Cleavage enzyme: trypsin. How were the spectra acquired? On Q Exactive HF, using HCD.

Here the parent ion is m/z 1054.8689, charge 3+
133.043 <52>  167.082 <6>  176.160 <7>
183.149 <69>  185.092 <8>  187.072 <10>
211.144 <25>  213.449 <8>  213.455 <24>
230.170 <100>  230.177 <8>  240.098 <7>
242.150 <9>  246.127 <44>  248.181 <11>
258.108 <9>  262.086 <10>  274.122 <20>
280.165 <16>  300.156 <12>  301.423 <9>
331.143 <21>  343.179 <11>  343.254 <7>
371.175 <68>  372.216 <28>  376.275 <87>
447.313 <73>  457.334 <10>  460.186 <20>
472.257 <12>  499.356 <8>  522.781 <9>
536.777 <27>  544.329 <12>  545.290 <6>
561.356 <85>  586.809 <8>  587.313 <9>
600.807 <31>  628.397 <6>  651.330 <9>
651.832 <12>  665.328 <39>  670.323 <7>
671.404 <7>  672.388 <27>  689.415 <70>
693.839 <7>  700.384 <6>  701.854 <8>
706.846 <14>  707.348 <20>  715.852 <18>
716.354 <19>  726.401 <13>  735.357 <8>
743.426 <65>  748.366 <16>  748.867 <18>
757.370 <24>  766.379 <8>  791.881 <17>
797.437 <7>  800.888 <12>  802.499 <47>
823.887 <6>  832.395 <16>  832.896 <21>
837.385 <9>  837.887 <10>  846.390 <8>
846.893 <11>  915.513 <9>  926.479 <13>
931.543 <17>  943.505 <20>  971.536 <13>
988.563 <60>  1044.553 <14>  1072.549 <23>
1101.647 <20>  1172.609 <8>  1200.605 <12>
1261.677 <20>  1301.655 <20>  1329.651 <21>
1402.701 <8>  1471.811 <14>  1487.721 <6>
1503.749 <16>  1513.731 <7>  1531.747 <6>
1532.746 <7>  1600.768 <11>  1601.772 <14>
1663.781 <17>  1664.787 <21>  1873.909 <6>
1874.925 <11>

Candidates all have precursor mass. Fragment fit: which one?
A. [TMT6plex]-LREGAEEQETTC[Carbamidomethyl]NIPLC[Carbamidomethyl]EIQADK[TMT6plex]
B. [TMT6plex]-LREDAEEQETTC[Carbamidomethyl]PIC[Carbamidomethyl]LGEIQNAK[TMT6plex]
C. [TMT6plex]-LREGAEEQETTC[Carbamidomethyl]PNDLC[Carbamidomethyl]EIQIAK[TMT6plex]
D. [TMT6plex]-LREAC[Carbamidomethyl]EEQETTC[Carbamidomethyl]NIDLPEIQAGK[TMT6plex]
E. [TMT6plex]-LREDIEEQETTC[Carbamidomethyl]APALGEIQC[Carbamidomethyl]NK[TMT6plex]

[TMT6plex]-LREDAEEQETTC[Carbamidomethyl]PIC[Carbamidomethyl]LGEIQNAK[TMT6plex], choice B. Matching b and y ions: 4 for A, 27 for B, 5 for C, 4 for D and 7 for E.

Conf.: secure, 99%
Ions assigned: imm(C(cam)) 133.043 | int. PI-CO 183.149 | int. DA 187.072 | int. PI 211.144 | intact tag 230.170 | int. EQ-H2O 240.098 | int. IQ 242.150 | int. IC[Carbamidomethyl]-CO 246.127 | int. EQ 258.108 | int. TC[Carbamidomethyl] 262.086 | int. IC[Carbamidomethyl] 274.122 | int. LGE 300.156 | int. C[Carbamidomethyl]LG 331.143 | b1 343.254 | int. C[Carbamidomethyl]PI 371.175 | b4++ 372.216 | y1 376.275 | y2 447.313 | int. TTC[Carbamidomethyl]P 460.186 | b6++ 472.257 | b2 499.356 | b7++ 536.777 | y3-NH3 544.329 | y3 561.356 | b8++ 600.807 | b3 628.397 | b9++ 665.328 | int. PIC[Carbamidomethyl]LGE 670.323 | y4-H2O 671.404 | y4-NH3 672.388 | y4 689.415 | b10-H2O++ 706.846 | b10-H2O++ isotope 707.348 | b10++ 715.852 | b10++ isotope 716.354 | b4-NH3 726.401 | b4 743.426 | b11-H2O++ 757.370 | b11++ 766.379 | b5-NH3 797.437 | y5 802.499 | b12-H2O++ 837.385 | b12-H2O++ isotope 837.887 | b12++ 846.390 | b12++ isotope 846.893 | a6 915.513 | b6-NH3 926.479 | y6 931.543 | b6 943.505 | y7-NH3 971.536 | y7 988.563 | a7 1044.553 | b7 1072.549 | y8 1101.647 | a8 1172.609 | b8 1200.605 | y9 1261.677 | a9 1301.655 | b9 1329.651 | y11 1471.811 | a11 1503.749 | b11-H2O 1513.731 | b11 1531.747 | b11 isotope 1532.746